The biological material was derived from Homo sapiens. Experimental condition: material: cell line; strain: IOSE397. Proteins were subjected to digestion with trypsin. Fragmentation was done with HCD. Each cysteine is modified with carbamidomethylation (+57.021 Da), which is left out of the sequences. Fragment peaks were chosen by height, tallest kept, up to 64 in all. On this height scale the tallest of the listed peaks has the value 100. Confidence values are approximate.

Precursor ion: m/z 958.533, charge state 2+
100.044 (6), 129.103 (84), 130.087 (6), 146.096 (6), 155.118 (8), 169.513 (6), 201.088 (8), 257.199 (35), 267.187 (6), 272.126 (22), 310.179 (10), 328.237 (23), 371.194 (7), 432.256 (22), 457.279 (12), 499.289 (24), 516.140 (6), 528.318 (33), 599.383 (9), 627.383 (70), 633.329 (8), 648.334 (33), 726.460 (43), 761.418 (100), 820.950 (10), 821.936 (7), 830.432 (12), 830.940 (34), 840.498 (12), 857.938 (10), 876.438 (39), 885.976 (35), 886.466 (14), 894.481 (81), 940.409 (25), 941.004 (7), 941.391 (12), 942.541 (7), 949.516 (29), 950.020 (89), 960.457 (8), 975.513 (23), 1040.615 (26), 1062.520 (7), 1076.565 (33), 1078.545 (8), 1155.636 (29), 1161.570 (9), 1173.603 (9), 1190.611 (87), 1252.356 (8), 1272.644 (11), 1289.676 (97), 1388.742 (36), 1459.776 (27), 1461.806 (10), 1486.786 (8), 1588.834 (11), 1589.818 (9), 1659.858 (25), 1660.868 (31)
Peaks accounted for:
y(3)	432.256
y(5)	648.334
y(6)	761.418
y(7)	876.438
y(8)	975.513
y(9)	1076.565
y(10)	1190.611
y(11)	1289.676
y(12)	1388.742
y(13)	1459.776
y(14)	1588.834
y(15)	1659.858
y(15)^2+	830.432
y(16)^2+	894.481
b(2)	257.199
b(3)	328.237
b(4)	457.279
b(5)	528.318
b(6)	627.383
b(7)	726.460
b(8)	840.498
b(10)	1040.615
b(11)	1155.636
b(15)^2+	820.950
y(1)-H2O	129.103
y(1)-NH3	130.087
y(11)-NH3	1272.644
y(16)-NH3^2+	885.976
precursor-H2O^2+	949.516
precursor-NH3^2+	950.020
int. AE	201.088
int. AEA	272.126
int. AEAV	371.194
y(15) M+1	1660.868
First choice: KKAEAVVNTVDISEREK
Estimated confidence: 99%
Molecular formula: C81H142N24O29
Intensity explained: 82%
Cleavages seen: 14 of 16
From protein: pre-rRNA 2'-O-ribose RNA methyltransferase FTSJ3 (FTSJ3, Q8IY81)
Taxon: Homo sapiens